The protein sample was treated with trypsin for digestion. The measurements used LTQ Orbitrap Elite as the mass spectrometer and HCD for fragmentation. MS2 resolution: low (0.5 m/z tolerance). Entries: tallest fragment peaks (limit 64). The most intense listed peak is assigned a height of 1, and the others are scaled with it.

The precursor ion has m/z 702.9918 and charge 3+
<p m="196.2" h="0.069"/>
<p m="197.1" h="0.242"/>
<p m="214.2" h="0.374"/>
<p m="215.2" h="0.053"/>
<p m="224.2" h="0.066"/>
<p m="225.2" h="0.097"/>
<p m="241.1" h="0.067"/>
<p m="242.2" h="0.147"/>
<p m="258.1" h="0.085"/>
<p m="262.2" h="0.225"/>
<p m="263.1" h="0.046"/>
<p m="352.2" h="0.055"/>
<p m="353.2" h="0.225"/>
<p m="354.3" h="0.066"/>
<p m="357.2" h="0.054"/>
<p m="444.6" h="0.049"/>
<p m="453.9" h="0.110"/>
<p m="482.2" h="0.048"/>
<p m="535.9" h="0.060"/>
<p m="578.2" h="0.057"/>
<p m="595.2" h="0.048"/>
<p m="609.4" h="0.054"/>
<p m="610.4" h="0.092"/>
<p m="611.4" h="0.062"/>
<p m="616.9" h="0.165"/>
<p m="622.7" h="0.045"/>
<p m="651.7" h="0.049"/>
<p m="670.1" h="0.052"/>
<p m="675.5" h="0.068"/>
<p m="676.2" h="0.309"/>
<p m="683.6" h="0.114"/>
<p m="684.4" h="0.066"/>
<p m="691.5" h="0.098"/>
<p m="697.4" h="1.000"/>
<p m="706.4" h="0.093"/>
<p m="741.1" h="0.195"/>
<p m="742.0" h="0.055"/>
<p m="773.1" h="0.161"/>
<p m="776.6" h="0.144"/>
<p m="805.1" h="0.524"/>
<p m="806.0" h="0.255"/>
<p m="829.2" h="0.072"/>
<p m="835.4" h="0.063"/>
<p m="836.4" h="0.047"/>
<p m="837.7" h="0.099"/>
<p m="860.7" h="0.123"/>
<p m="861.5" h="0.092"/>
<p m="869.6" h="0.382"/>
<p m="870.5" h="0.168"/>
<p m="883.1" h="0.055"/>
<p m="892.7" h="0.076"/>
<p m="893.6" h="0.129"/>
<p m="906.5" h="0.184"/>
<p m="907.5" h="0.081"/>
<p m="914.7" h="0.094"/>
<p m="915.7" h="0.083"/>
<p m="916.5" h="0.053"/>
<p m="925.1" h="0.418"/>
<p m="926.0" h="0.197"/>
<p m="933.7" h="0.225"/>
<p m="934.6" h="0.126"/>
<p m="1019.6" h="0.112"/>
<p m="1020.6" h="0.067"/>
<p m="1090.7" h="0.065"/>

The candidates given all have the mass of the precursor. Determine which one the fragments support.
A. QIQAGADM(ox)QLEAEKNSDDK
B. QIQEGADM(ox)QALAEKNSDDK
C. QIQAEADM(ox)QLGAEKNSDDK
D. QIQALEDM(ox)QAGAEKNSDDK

Best fit: B
The b and y ion matches total 12 for A, 18 for B, 12 for C and 12 for D.

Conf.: very strong
Assigned peaks:
- a2, 214.2
- b2-H2O, 224.2
- b2-NH3, 225.2
- b2, 242.2
- y2, 262.2
- b3-H2O, 352.2
- b3-NH3, 353.2
- b3-NH3 M+1, 354.3
- y8++, 453.9
- b4-NH3, 482.2
- b10-H2O++, 535.9
- y5, 578.2
- y12++, 683.6
- precursor-H2O+++, 697.4
- y6, 706.4
- y13++, 741.1
- y14++, 776.6
- y15++, 805.1
- y7, 835.4
- y16++, 869.6
- y8, 906.5
- y8 M+1, 907.5
- b17-H2O++, 914.7
- y17++, 933.7
- y9, 1019.6
- y9 M+1, 1020.6
- y10, 1090.7